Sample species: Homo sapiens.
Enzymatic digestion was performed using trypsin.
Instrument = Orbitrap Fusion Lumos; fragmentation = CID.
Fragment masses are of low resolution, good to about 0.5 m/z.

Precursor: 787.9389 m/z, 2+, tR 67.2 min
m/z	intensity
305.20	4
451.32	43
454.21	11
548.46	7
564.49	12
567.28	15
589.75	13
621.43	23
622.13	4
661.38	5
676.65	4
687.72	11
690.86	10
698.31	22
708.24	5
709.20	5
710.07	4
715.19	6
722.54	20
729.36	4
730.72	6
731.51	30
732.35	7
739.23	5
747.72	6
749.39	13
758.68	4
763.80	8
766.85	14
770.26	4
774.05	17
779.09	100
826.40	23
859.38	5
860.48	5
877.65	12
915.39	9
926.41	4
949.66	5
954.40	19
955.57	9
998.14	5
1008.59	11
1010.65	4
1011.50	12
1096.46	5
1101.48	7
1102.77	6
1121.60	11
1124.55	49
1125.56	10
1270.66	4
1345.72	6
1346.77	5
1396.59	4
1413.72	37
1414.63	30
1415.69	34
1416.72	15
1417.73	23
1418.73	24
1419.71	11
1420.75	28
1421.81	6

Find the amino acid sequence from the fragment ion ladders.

A precursor at m/z 787.9389 with charge 2+ means a neutral mass of 1573.863 Da.

y-ion series, C-terminus onward, starting at 19.018 (water plus a proton):
y1 451.32: +432.30 = K(+304.21)
y2 564.49: +113.17 = L/I
y3 621.43: +56.94 = G
y4 749.39: +127.96 = Q
y5 877.65: +128.26 = Q
y6 1008.59: +130.94 = M
y7 1121.60: +113.01 = L/I
MH+ exceeds the last y ion by 453.27, corresponding to C(+45.99) with the terminal +304.21

With a proton (1.007) as the starting point, the b ladder from the N-terminus reads:
b1 454.21: +453.20 = C(+45.99) with the terminal +304.21
b2 567.28: +113.07 = L/I
b3 698.31: +131.03 = M
b4 826.40: +128.09 = Q
b5 954.40: +128.00 = Q
b6 1011.50: +57.10 = G
b7 1124.55: +113.05 = L/I
What remains between the final b ion and the whole peptide (MH+, less water)? 432.31 = K(+304.21)

We match the spectrum to (+304.21)-C(+45.99)LMQQGIK(+304.21), calculated mass 1573.864 Da. These steps cannot tell L from I.

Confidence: firm, 99%
Fragment annotation: 451.32 -> y1 +K(+304.21), 564.49 -> y2 +I, 621.43 -> y3 +G, 749.39 -> y4 +Q, 877.65 -> y5 +Q, 1008.59 -> y6 +M, 1121.60 -> y7 +L, 454.21 -> b1 +(+304.21)-C(+45.99), 567.28 -> b2 +L, 698.31 -> b3 +M, 826.40 -> b4 +Q, 954.40 -> b5 +Q, 1011.50 -> b6 +G, 1124.55 -> b7 +I, 731.51 -> y4-H2O, 860.48 -> y5-NH3, 926.41 -> a5, 779.09 -> parent-H2O 2+, 732.35 -> y4-H2O 13C, 955.57 -> b5 13C, 1125.56 -> b7 13C